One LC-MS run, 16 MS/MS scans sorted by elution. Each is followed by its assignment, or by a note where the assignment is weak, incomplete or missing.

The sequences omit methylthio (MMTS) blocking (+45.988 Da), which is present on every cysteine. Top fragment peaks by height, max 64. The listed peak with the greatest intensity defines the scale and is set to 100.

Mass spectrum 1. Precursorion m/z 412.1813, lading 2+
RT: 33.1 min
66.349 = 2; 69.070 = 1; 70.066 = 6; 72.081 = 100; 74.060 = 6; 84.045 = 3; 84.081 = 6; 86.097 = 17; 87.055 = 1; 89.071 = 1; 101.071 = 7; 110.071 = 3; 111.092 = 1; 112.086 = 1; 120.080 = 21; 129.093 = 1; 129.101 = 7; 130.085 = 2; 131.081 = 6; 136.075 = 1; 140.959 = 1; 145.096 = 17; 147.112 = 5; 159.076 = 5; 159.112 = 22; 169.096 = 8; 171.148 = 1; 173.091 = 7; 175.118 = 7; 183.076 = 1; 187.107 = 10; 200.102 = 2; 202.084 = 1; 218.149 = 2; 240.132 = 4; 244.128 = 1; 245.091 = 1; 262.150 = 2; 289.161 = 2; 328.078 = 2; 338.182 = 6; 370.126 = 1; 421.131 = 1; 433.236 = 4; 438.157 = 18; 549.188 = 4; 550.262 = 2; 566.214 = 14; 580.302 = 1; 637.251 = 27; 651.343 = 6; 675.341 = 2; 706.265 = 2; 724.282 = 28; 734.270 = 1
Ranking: {"VSAQCNR": 0.99}
Calculated mass: 822.3476 Da | Protein match: Aspartate-semialdehyde dehydrogenase (HOM2, P13663)
Labelled peaks: {"V immonium": 72.081, "Q-NH3 immonium": 84.045, "N immonium": 87.055, "Q immonium": 101.071, "R-NH3 immonium": 112.086, "internal SA-CO": 131.081, "internal SA": 159.076, "a2": 159.112, "b2-H2O": 169.096, "y1": 175.118, "b2": 187.107, "internal AQ": 200.102, "b3-H2O": 240.132, "y2": 289.161, "y3-NH3": 421.131, "y3": 438.157, "y4-NH3": 549.188, "y4": 566.214, "y5": 637.251, "y6": 724.282}

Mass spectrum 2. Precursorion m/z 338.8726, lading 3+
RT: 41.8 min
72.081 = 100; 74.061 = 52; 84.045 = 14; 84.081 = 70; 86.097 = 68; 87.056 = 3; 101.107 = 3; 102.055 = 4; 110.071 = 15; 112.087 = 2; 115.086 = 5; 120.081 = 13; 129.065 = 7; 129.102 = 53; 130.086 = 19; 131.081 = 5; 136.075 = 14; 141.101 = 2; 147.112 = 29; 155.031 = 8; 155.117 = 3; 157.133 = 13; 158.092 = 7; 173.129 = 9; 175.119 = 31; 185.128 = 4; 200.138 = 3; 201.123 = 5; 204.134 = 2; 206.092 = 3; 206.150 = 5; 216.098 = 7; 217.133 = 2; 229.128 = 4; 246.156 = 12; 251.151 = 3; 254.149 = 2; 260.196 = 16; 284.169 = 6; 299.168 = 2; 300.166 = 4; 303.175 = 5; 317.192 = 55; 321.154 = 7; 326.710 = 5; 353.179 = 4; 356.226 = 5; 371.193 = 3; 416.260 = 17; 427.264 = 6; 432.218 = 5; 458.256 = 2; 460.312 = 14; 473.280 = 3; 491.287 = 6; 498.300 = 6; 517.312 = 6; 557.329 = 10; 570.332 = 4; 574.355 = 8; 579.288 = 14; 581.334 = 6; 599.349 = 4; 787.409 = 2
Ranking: {"KNIAATVAAR": 0.99}
Calculated mass: 1013.5982 Da | Protein match: Probable serine/threonine-protein kinase HSL1 (HSL1, P34244)
Labelled peaks: {"V immonium": 72.081, "T immonium": 74.061, "K-NH3 immonium": 84.081, "L/I immonium": 86.097, "N immonium": 87.056, "a1": 101.107, "R-NH3 immonium": 112.087, "internal IA-CO": 157.133, "y1-NH3": 158.092, "internal TV-CO": 173.129, "y1": 175.119, "internal IA": 185.128, "internal TV": 201.123, "y2-NH3": 229.128, "y2": 246.156, "internal NIA": 299.168, "y3-NH3": 300.166, "y3": 317.192, "b3": 356.226, "y4": 416.260, "b4": 427.264, "b5": 498.300, "y5": 517.312, "y6-H2O": 570.332, "b6-H2O": 581.334, "b6": 599.349}

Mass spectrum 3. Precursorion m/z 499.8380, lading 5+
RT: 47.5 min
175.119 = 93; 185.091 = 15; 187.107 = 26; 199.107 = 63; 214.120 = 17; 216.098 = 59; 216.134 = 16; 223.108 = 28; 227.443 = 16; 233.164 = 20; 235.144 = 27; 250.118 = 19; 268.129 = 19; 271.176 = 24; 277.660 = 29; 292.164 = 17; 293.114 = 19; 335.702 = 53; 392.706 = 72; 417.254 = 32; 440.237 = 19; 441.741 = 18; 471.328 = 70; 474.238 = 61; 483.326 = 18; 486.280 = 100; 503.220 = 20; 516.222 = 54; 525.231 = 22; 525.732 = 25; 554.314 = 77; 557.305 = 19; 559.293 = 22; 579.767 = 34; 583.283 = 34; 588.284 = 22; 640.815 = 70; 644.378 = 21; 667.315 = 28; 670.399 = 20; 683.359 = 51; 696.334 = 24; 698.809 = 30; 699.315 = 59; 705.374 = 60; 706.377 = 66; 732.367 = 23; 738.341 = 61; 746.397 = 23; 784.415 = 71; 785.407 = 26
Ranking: {"TPSYSTSSHTIASGGNYTEHNKR": 0.90}
Calculated mass: 2494.1473 Da | Protein match: Vacuolar zinc transporter COT1 (COT1, P32798)
Labelled peaks: {"y1": 175.119, "b2": 199.107, "internal ASG": 216.098, "b3-H2O": 268.129, "y4^2": 277.660, "y6^2": 392.706, "y3": 417.254, "y7^2": 474.238, "b10-H2O^2": 516.222, "b10^2": 525.231, "b10^2+i": 525.732, "y4": 554.314, "y10-NH3^2": 579.767, "y10^2": 588.284, "y12^2": 667.315, "y5": 683.359, "y6": 784.415}

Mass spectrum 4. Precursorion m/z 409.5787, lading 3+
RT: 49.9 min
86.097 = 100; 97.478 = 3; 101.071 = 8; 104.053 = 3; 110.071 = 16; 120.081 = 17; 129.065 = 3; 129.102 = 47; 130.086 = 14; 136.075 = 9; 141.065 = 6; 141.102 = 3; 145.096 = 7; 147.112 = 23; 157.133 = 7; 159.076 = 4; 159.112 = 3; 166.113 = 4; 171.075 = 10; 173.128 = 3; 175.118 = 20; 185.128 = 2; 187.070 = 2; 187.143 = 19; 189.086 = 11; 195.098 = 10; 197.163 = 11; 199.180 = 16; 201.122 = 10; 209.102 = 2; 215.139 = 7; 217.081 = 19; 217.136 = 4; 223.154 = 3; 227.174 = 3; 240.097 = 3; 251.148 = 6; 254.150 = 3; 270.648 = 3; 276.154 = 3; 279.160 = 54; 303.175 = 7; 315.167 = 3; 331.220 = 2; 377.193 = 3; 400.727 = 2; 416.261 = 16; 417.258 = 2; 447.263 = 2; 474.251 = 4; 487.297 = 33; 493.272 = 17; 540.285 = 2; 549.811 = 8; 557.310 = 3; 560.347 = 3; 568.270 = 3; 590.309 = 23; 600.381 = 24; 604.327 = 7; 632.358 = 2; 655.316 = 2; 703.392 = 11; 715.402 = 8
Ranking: {"KILTVDPERR": 0.99}
Calculated mass: 1225.7143 Da | Protein match: Serine/threonine-protein kinase GIN4 (GIN4, Q12263)
Labelled peaks: {"L/I immonium": 86.097, "y2^2": 166.113, "y1": 175.118, "y4-NH3^2": 270.648, "y4^2": 279.160, "y2": 331.220, "y8^2": 493.272, "y4-NH3": 540.285, "y9^2": 549.811, "y4": 557.310, "y5-NH3": 655.316}

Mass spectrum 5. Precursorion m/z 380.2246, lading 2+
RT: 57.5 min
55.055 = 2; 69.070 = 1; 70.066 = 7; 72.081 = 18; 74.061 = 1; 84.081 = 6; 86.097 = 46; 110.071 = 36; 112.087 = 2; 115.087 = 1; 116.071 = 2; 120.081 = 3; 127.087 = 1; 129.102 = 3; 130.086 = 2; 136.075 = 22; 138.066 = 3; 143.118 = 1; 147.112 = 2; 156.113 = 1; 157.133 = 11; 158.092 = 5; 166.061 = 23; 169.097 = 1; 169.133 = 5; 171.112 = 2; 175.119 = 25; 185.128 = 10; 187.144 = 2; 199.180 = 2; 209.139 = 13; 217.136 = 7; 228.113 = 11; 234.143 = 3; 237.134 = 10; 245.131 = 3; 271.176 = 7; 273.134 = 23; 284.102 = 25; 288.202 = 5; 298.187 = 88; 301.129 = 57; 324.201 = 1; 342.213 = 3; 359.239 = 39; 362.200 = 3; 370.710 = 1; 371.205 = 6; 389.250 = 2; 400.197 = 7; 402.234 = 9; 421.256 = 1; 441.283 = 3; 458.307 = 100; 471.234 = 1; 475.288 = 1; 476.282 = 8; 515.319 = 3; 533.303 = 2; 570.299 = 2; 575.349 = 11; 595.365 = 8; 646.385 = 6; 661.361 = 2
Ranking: {"IMIPASK": 0.90}
Calculated mass: 758.4360 Da | Protein match: Alpha-1,2 mannosyltransferase KTR1 (KTR1, P27810)
Labelled peaks: {"P immonium": 70.066, "K-NH3 immonium": 84.081, "L/I immonium": 86.097, "y1-H2O": 129.102, "y1-NH3": 130.086, "y1": 147.112, "a2": 217.136, "y2": 234.143, "b2": 245.131, "y4": 402.234, "y5": 515.319}
Probably co-isolated: LAVSTLR, charge 2, m/z 380.24; its peaks: y1 175.119, b2 185.128, y2 288.202, y3 389.250, y4 476.282, y5 575.349, y6 646.385

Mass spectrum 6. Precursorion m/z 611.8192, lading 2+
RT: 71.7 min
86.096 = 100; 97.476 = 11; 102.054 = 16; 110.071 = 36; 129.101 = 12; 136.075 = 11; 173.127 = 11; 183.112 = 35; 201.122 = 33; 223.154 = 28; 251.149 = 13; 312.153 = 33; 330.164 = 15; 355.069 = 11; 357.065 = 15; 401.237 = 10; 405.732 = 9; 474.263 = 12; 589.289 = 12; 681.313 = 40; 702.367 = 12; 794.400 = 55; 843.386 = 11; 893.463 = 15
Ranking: {"LSEVIANDYAK": 0.90}
Calculated mass: 1221.6241 Da | Protein match: Conserved oligomeric Golgi complex subunit 4 (COG4, Q06096)
Labelled peaks: {"L/I immonium": 86.096, "E immonium": 102.054, "y1-H2O": 129.101, "Y immonium": 136.075, "a2": 173.127, "b2-H2O": 183.112, "b2": 201.122, "b3-H2O": 312.153, "b3": 330.164, "y6": 681.313, "y7": 794.400, "y8": 893.463}

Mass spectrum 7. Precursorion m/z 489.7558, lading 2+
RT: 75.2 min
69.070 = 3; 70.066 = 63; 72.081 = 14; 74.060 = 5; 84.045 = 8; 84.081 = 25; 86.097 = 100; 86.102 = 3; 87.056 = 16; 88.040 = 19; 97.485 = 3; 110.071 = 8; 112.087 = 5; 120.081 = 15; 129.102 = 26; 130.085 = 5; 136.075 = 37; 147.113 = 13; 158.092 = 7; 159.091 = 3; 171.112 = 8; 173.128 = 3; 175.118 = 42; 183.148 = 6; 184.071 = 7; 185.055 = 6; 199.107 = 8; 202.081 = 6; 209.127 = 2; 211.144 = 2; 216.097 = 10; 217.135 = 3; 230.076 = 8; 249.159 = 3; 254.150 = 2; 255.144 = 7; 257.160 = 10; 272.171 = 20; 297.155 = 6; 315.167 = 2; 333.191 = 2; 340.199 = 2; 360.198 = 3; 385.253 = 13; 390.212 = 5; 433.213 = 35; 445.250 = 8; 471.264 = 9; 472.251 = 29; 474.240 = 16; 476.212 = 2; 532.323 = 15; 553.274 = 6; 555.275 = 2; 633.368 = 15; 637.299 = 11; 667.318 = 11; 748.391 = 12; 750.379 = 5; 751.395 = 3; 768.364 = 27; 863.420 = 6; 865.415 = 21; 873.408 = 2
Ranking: {"IPTNYGWK": 0.99}
Calculated mass: 977.4971 Da | Protein match: Palmitoyltransferase AKR1 (AKR1, P39010)
Labelled peaks: {"P immonium": 70.066, "T immonium": 74.060, "K-NH3 immonium": 84.081, "L/I immonium": 86.097, "N immonium": 87.056, "y1-H2O": 129.102, "y1-NH3": 130.085, "Y immonium": 136.075, "y1": 147.113, "W immonium": 159.091, "internal PT-CO": 171.112, "a2": 183.148, "internal PT": 199.107, "b2": 211.144, "internal TN": 216.097, "y2": 333.191, "y3": 390.212, "y7^2": 433.213, "internal PTNY": 476.212, "y4": 553.274, "y5": 667.318, "y6": 768.364, "y7": 865.415}
Probably co-isolated: NDDTFLPR, charge 2, m/z 489.24; its peaks: y1 175.118, b2 230.076, y2 272.171, y3 385.253, y4 532.323, y5 633.368, y6 748.391, y7 863.420

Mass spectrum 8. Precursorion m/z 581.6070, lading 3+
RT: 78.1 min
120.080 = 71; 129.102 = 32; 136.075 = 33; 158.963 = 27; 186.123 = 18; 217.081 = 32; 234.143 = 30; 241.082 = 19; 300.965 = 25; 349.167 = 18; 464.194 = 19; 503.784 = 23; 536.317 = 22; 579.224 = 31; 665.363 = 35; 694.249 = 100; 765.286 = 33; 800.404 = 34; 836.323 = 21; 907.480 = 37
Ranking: {"ALTHLELEAADDDDSK": 0.99}
Calculated mass: 1741.8006 Da | Protein match: 2-(3-amino-3-carboxypropyl)histidine synthase subunit 2 (DPH2, P32461)
Labelled peaks: {"y1-H2O": 129.102, "y2": 234.143, "y3": 349.167, "y4": 464.194, "b5": 536.317, "y5": 579.224, "b6": 665.363, "y6": 694.249, "y7": 765.286, "y8": 836.323, "b8": 907.480}

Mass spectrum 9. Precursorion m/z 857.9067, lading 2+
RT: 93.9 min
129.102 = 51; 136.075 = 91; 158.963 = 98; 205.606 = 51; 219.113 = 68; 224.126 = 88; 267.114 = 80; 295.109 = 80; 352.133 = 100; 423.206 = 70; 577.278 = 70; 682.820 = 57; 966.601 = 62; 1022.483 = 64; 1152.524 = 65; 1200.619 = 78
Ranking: {"YMGVIEGM(ox)QITEAEK": 0.90}
Calculated mass: 1713.7954 Da | Protein match: Broad-specificity phosphatase YOR283W (YOR283W, Q12040)
Labelled peaks: {"y1-H2O": 129.102, "Y immonium": 136.075, "a2": 267.114, "b2": 295.109, "b3": 352.133, "y5": 577.278, "y9": 1022.483}

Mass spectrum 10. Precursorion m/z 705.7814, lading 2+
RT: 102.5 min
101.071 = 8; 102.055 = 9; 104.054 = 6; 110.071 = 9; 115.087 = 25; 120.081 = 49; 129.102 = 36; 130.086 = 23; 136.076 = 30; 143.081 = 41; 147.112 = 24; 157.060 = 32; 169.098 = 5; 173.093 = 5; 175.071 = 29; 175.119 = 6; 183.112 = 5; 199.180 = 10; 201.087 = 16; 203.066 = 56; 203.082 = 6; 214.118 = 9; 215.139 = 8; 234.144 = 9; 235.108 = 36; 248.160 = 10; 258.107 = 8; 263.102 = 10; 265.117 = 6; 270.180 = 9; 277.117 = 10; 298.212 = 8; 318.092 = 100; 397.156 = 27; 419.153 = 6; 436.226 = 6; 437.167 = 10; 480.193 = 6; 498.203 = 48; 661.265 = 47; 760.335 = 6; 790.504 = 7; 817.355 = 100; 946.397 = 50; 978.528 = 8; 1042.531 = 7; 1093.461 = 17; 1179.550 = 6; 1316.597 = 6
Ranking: {"SDDFEGVYTCTK": 0.99}
Calculated mass: 1409.5479 Da | Protein match: 5'-AMP-activated protein kinase subunit gamma (SNF4, P12904)
Labelled peaks: {"E immonium": 102.055, "F immonium": 120.081, "y1-H2O": 129.102, "y1-NH3": 130.086, "Y immonium": 136.076, "y1": 147.112, "a2": 175.071, "b2": 203.066, "internal DF-CO": 235.108, "y2": 248.160, "internal DF": 263.102, "internal YT": 265.117, "internal FE": 277.117, "b3": 318.092, "y3": 397.156, "y4-H2O": 480.193, "y4": 498.203, "y5": 661.265, "y6": 760.335, "y7": 817.355, "y8": 946.397, "y9": 1093.461}

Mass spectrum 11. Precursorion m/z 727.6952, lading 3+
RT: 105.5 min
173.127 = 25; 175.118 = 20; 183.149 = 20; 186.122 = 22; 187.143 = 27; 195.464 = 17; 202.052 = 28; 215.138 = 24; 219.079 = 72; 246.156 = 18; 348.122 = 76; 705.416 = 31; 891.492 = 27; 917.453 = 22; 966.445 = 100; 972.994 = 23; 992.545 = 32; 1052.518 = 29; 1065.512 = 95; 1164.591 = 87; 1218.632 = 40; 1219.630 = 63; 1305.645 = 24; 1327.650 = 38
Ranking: {"AM(ox)ELTEGKSPETWSTLGSIK": 0.90}
Calculated mass: 2180.0671 Da | Protein match: Assembly chaperone of RPL4 (ACL4, Q03771)
Labelled peaks: {"b2": 219.079, "b3": 348.122, "y7": 705.416, "y8": 891.492, "y18-H2O^2": 972.994, "y9": 992.545, "y11": 1218.632}

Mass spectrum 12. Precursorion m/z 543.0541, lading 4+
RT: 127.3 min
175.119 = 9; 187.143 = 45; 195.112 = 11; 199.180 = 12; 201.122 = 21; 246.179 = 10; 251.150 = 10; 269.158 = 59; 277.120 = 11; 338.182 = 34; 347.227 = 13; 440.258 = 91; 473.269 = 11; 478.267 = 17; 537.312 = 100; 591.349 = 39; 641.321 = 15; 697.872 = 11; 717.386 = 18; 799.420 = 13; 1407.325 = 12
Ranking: {"SIHITGVSNKEDLALIMTVK": 0.90}
Calculated mass: 2168.1875 Da | Protein match: Multifunctional protein URA2 (URA2, P07259)
Labelled peaks: {"b2": 201.122, "y2": 246.179, "b3": 338.182, "y3": 347.227, "y4": 478.267, "y5": 591.349, "b12^2": 641.321}

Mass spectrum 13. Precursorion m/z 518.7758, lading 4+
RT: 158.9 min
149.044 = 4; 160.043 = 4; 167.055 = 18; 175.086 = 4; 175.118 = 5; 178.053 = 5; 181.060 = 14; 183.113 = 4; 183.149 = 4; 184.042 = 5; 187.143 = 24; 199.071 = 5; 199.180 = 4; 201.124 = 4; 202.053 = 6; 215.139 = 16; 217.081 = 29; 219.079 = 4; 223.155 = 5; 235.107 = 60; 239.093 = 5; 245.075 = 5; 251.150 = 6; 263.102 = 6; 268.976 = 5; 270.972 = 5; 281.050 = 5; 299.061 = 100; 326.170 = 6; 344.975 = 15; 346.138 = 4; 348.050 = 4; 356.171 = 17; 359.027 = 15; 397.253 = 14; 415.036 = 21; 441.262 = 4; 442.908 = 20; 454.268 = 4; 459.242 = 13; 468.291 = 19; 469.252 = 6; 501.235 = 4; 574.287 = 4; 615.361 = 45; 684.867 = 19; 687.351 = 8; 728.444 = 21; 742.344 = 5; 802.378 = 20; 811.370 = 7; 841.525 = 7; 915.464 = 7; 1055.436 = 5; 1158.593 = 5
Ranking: {"DFTLLNPLDKIDLDFHR": 0.99}
Calculated mass: 2071.0738 Da | Protein match: Leu/Val/Ile amino-acid permease (BAP2, P38084)
Labelled peaks: {"y1": 175.118, "a2": 235.107, "b2": 263.102, "internal PLD": 326.170, "b3-H2O": 346.138, "y3": 459.242, "y11^2": 684.867, "y5": 687.351, "y6": 802.378, "y7": 915.464, "y9": 1158.593}

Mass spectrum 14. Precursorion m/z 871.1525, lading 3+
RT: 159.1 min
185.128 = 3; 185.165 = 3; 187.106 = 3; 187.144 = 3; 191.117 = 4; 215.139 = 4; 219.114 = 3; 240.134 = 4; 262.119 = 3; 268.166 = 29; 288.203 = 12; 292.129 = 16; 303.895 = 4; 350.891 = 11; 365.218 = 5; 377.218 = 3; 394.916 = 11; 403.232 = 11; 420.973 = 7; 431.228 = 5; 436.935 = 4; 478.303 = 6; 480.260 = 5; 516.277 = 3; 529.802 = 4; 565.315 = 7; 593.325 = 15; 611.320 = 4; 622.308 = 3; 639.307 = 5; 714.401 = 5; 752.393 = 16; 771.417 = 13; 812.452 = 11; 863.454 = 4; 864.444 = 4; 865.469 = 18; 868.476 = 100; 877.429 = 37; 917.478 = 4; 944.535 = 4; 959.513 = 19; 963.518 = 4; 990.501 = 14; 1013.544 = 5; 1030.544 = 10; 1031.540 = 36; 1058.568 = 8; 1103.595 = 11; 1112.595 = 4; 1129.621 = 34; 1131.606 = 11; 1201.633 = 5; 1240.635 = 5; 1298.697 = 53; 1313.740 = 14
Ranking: {"LVDKLENFVALAPAVYPGPLLDEK": 0.90}
Calculated mass: 2610.4309 Da | Protein match: Sterol esterase 2 (YEH2, Q07950)
Labelled peaks: {"internal AL": 185.128, "a2": 185.165, "internal APA": 240.134, "internal NF": 262.119, "internal PAV": 268.166, "internal PGPL": 365.218, "y7-H2O^2": 377.218, "internal PAVY": 431.228, "internal PGPLL": 478.303, "b8^2": 480.260, "y9^2": 516.277, "b9^2": 529.802, "b10^2": 565.315, "internal PGPLLD": 593.325, "y6": 714.401, "y7": 771.417, "b7": 812.452, "prec-NH3^3": 865.469, "y8": 868.476, "b8": 959.513, "y9-H2O": 1013.544, "y9": 1031.540, "b9": 1058.568, "b10-NH3": 1112.595, "b10": 1129.621, "y11": 1201.633, "y12": 1298.697, "b12": 1313.740}

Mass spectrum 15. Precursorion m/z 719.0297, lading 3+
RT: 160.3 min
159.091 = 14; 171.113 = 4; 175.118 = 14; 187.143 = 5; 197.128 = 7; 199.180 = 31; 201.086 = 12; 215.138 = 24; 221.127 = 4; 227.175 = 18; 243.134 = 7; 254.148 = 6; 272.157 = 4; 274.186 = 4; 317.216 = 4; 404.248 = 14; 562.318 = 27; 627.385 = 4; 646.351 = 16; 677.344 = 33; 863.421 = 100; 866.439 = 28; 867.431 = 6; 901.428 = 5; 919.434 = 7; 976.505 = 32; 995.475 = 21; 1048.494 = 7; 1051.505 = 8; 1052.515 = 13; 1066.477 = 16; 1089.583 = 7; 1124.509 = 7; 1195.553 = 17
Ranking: {"ILSASQDGFM(ox)LIWDSASGLK": 0.90}
Calculated mass: 2154.0667 Da | Protein match: Guanine nucleotide-binding protein subunit beta (STE4, P18851)
Labelled peaks: {"W immonium": 159.091, "internal GL": 171.113, "a2": 199.180, "b2": 227.175, "internal LSA-H2O": 254.148, "internal LSA": 272.157, "y3": 317.216, "y4": 404.248, "y6": 562.318, "y7": 677.344, "y8": 863.421, "b9-H2O": 901.428, "b9": 919.434, "y9": 976.505, "b10": 1066.477, "y10": 1089.583}

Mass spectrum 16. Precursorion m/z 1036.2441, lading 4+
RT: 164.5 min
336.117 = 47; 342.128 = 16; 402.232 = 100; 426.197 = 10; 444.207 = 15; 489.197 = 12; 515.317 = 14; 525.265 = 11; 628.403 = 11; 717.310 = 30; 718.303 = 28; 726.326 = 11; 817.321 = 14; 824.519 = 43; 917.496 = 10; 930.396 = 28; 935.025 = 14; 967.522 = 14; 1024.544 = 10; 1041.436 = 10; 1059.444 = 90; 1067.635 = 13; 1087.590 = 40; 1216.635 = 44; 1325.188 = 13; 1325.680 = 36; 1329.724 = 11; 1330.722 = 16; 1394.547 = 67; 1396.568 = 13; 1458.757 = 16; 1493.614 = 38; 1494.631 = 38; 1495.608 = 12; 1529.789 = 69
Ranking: {"KADEEEDLEYGDVPDEFLDPLM(ox)YTIMKDPVILPASK": 0.50, "KADEEEDLEYGDVPDEFLDPLMYTIM(ox)KDPVILPASK": 0.40}
Localization is not certain.
Protein match: E4 ubiquitin-protein ligase UFD2 (UFD2, P54860)
Labelled peaks (first sequence): {"internal YGD": 336.117, "internal PDE": 342.128, "y4": 402.232, "b4-H2O": 426.197, "b4": 444.207, "internal PDEF": 489.197, "y5": 515.317, "y6": 628.403, "internal PDEFLD": 717.310, "b7": 817.321, "y8": 824.519, "b8": 930.396, "y18^2": 1024.544, "b9-H2O": 1041.436, "b9": 1059.444, "y10": 1067.635, "y23^2": 1325.188, "y23^2+i": 1325.680, "b12": 1394.547, "b13": 1493.614}

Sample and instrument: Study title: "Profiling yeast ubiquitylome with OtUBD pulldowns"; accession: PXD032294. The specimen is from Saccharomyces cerevisiae. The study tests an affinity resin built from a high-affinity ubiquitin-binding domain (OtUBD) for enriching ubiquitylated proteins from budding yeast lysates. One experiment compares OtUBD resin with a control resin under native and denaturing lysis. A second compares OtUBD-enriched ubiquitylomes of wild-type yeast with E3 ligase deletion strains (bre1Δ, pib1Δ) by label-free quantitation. Sample conditions: material: whole cell lysate, affinity pulldown eluate; medium: YPD; time: mid-exponential phase. The peptides result from digestion with trypsin. The experiment used Q Exactive as its mass spectrometer.